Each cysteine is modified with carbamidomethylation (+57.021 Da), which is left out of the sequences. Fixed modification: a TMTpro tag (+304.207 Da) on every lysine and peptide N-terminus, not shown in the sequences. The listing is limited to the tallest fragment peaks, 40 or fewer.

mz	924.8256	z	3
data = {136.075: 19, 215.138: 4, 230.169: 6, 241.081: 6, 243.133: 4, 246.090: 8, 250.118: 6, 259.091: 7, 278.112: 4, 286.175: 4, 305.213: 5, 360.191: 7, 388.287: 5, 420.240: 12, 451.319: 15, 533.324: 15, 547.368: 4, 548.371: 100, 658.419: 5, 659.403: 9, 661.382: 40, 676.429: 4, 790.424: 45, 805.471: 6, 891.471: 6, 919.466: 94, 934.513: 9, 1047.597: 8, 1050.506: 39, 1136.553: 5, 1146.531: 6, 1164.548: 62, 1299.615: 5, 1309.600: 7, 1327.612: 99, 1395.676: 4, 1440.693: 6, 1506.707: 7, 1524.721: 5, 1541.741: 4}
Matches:
1. DLQEEMNYITAIIEEQPK, probability 0.99
Monoisotopic mass: 2771.4548 Da; Bonds covered: 16 of 17; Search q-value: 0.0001; Protein match: Protein farnesyltransferase/geranylgeranyltransferase type-1 subunit alpha (Fnta, Q61239); Residues: 147-164; Precursor neutral mass: 2771.455 Da
Annotated peaks: 451.319 [y1]; 548.371 [y2]; 676.429 [y3]; 805.471 [y4]; 934.513 [y5]; 1047.597 [y6]; 420.240 [b1]; 533.324 [b2]; 661.382 [b3]; 790.424 [b4]; 919.466 [b5]; 1050.506 [b6]; 1164.548 [b7]; 1327.612 [b8]; 1440.693 [b9]; 1541.741 [b10]; 658.419 [y3-H2O]; 659.403 [y3-NH3]; 1146.531 [b7-H2O]; 1309.600 [b8-H2O]; 1524.721 [b10-NH3]; 891.471 [a5]; 1136.553 [a7]; 1299.615 [a8]; 215.138 [int(IT)]; 241.081 [int(EE-H2O)]; 243.133 [int(IE)]; 246.090 [int(MN)]; 250.118 [int(NY-CO)]; 259.091 [int(EE)]; 278.112 [int(NY)]; 286.175 [int(ITA)]; 136.075 [imm(Y)]; 305.213 [whole tag]

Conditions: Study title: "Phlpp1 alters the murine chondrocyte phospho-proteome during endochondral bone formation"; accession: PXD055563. The specimen is from Mus musculus. The sample: material: chondrocytes; extract: total protein (unenriched); fraction: 11. The peptides result from digestion with trypsin. Mass spectrometer used: Orbitrap Fusion Lumos.